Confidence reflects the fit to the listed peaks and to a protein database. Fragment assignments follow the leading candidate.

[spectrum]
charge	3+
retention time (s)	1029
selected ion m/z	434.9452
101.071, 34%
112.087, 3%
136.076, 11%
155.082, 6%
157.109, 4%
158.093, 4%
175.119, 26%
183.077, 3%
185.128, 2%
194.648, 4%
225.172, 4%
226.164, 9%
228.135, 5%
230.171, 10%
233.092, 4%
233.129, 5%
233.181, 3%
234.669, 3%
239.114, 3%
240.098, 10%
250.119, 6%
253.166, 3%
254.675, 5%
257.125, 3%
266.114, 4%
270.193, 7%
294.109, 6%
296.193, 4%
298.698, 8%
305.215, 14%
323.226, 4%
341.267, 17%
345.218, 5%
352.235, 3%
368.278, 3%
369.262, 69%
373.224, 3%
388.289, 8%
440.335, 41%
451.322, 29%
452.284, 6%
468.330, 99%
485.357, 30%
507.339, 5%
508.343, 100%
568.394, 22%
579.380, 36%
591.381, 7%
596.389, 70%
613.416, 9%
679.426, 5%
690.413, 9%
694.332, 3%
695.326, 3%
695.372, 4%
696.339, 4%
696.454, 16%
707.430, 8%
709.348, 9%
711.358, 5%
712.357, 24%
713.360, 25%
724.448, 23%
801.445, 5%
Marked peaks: {"y1 +K(tmtpro)": 451.322, "y1++": 226.164, "y2 +G": 508.343, "y2++": 254.675, "y3 +A": 579.380, "y7+++": 345.218, "b2 +RL": 270.193, "b3 +V": 369.262, "b4 +V": 468.330, "b4++": 234.669, "b5 +Q": 596.389, "b5++": 298.698, "b6 +Q": 724.448, "y4-NH3": 690.413, "b2-NH3": 253.166, "b3-NH3": 352.235, "a3": 341.267, "a4": 440.335, "a5": 568.394, "a6": 696.454, "int. VQ": 228.135, "int. QQ": 257.125, "Q immonium": 101.071, "R-NH3 immonium": 112.087, "cleaved tag": 305.215}
Potential peptides:
1. RLVVQQAGK(tmtpro) - 99%
Calculated monoisotopic mass: 1301.8104 Da
Share of listed intensity explained: 69%
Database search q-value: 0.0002
Observed mass: 1301.814 Da
Residues whose order the peaks leave open: R1-L2

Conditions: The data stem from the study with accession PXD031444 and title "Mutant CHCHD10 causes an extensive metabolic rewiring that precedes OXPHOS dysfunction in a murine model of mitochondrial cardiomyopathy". The material is from Mus musculus. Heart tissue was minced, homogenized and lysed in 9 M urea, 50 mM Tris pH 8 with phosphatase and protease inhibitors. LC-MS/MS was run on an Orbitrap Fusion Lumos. Recorded for this sample: material: heart. Digestion: trypsin. Instrument used: Orbitrap Fusion Lumos. Fragmentation used: HCD.